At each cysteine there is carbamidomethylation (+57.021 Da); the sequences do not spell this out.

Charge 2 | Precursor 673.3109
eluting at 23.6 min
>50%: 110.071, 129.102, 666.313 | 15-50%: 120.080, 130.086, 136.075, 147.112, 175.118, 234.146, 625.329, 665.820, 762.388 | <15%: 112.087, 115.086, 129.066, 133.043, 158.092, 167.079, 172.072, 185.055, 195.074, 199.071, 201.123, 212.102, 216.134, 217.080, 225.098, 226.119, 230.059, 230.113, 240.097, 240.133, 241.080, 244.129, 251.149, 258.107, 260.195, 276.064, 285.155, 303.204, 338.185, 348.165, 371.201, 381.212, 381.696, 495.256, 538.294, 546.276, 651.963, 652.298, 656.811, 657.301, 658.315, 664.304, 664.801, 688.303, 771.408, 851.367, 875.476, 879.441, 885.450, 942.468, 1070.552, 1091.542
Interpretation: CDKGNLYNFSK
Confidence in the match: high
Calculated monoisotopic mass: 1344.6132 Da
Explained intensity: 44%
Protein match: Chromatin-remodeling ATPase INO80 (INO80, Q9ULG1)
Location: 108-118
Taxon: Homo sapiens
Neutral mass: 1344.607 Da
Order not fixed by the main ion series: C1-D2
Fragment annotation:
immonium F 120.080
y1-H2O+ 129.102
y1-NH3+ 130.086
a1+ 133.043
immonium Y 136.075
y1+ 147.112
y2-H2O+ 216.134
y2+ 234.146
b2+ 276.064
int(GNL) 285.155
y3+ 381.212
y4+ 495.256
y5+ 658.315
precursor-H2O++ 664.304
precursor-NH3++ 664.801
b6+ 688.303
y6+ 771.408
b7+ 851.367
y7+ 885.450
y8+ 942.468
y9+ 1070.552

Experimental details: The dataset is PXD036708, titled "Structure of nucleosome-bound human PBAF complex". Organism of origin: Homo sapiens. The sample: strain: Expi293F; material: purified recombinant PBAF complex bound to acetylated nucleosome; treatment: DSS cross-linking with ADP-BeF3. The digest was prepared with trypsin. The mass spectrometer used was Q Exactive, with HCD as the fragmentation method.